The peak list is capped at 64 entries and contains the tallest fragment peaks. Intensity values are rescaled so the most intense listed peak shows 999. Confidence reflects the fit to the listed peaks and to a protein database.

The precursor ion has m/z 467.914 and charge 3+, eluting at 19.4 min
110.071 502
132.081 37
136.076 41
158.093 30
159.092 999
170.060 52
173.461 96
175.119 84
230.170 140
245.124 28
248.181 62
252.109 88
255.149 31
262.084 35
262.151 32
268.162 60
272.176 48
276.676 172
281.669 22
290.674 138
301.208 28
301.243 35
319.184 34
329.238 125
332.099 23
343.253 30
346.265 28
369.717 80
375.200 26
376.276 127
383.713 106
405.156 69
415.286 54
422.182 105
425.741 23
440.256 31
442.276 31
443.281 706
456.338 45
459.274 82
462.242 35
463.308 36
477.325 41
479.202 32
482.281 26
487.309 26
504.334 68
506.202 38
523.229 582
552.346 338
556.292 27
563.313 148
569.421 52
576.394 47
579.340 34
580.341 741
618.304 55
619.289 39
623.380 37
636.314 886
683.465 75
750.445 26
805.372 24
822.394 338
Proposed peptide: (+229.16)-VNHWLTC(+57.02)SR (confidence 0.99)
PTMs: a TMT 6/10/11-plex tag on the N-terminus and carbamidomethylation on C7 | Molecular formula: C58[13C]4H97N18[15N]O16S | Backbone bonds with an ion: 8 of 8 | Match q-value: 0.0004 | Protein match: Unconventional myosin-VI (MYO6, Q9UM54) | Residues: 784-792 | Order not fixed by the main ion series: none
Explained peaks: {"immonium W": 159.09, "y5": 636.31, "b3": 580.34, "b2": 443.28, "y4": 523.23, "immonium H": 110.07, "a3": 552.35, "y6": 822.39, "b3-NH3": 563.31, "intact tag": 230.17, "b3++": 290.67, "b1": 329.24, "b4++": 383.71, "y3": 422.18, "int. NH": 252.11, "y1": 175.12, "y3-NH3": 405.16, "y5-H2O": 618.30, "a2": 415.29, "y5-NH3": 619.29, "y4-NH3": 506.20, "precursor-NH3+++": 462.24, "a1": 301.24, "int. TC(+57.02)": 262.08, "y2": 262.15, "b5++": 440.26, "y1-NH3": 158.09, "y2-NH3": 245.12, "b4-NH3++": 375.20, "y6-NH3": 805.37, "b3-H2O++": 281.67}

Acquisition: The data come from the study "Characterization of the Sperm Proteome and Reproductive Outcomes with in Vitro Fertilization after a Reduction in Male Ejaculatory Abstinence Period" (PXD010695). The material is from Homo sapiens. Sample details: material: sperm from semen; clinical group: normal. The peptides come from proteins digested with trypsin. Measured on Orbitrap Fusion (HCD).